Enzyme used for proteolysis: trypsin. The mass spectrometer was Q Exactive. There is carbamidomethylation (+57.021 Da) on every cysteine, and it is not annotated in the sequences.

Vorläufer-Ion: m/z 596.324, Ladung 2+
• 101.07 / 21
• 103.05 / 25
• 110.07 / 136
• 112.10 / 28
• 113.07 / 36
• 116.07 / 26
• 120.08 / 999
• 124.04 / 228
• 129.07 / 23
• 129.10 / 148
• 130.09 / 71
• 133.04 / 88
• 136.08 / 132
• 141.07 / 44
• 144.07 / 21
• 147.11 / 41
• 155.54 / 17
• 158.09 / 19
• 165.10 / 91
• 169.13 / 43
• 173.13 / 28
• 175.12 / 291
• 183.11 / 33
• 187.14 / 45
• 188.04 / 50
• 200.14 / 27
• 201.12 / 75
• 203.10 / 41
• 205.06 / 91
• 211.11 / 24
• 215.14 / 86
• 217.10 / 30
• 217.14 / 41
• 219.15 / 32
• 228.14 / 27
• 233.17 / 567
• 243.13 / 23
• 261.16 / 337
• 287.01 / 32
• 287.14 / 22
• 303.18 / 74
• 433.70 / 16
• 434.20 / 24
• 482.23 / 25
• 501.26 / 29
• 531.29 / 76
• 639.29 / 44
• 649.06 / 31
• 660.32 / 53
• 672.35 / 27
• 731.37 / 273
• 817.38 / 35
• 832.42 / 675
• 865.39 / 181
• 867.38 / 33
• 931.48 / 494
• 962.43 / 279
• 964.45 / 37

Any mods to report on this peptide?
Modifications to report: none.

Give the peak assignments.
Imm-F	120.08
y1-NH3	158.09
int. VT-CO	173.13
y1	175.12
int. VT-H2O	183.11
int. NI-CO	200.14
int. VT	201.12
int. IE-CO	215.14
int. NI	228.14
a2	233.17
int. IE	243.13
b2	261.16
y2-NH3	287.14
y4	531.29
y6	731.37
y7	832.42
y8	931.48

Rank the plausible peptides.
LFVTAENIER
Confidence: 0.98

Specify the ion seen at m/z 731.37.
Ion: y6. m/z: 731.37. Corresponds to the last 6 residues (AENIER), charge 1+.

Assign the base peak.
m/z 120.08 = Imm-F; the immonium ion of phenylalanine.